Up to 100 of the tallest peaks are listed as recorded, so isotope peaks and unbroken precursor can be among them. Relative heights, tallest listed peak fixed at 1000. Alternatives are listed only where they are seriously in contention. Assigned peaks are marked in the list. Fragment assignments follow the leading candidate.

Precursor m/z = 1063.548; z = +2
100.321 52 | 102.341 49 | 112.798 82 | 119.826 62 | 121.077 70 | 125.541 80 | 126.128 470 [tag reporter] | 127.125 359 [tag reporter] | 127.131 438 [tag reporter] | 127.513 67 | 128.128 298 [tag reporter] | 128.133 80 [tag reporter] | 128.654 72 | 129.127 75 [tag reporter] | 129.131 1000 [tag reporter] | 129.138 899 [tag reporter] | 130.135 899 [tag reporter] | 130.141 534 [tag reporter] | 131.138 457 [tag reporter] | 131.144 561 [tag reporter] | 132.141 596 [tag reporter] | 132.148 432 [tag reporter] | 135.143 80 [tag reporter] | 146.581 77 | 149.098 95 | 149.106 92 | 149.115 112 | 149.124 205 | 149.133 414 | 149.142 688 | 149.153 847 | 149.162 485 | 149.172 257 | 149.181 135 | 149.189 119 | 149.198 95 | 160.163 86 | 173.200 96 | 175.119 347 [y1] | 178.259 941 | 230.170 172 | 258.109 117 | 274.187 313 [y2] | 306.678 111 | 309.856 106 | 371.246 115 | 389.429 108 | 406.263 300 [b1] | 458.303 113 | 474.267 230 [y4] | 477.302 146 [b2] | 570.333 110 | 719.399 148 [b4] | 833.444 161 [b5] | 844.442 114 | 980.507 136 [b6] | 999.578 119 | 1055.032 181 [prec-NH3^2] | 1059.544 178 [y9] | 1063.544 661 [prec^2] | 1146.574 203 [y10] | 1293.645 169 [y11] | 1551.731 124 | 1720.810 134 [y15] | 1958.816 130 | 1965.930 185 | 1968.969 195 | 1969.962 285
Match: [TMTpro]-TANQNFSSQLQEAEVR
Match probability: 0.99
PTMs: a TMTpro tag on the N-terminus
Intensity explained: 59%
Backbone bonds with an ion: 9 of 15
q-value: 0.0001
Protein match: Myotonin-protein kinase (Dmpk, P54265)
Position in protein: 496-511
Taxon: Mus musculus
Order not shown by the fragments: N3-Q4, S8-E12, A13-E14

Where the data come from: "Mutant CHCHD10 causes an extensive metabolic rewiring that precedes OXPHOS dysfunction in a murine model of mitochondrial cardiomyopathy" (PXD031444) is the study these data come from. The sample under study is from Mus musculus. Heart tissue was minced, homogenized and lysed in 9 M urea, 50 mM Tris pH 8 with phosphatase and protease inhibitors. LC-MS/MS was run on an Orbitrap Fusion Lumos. The peptides result from digestion with trypsin. MS instrument: Orbitrap Fusion Lumos | fragmentation: HCD.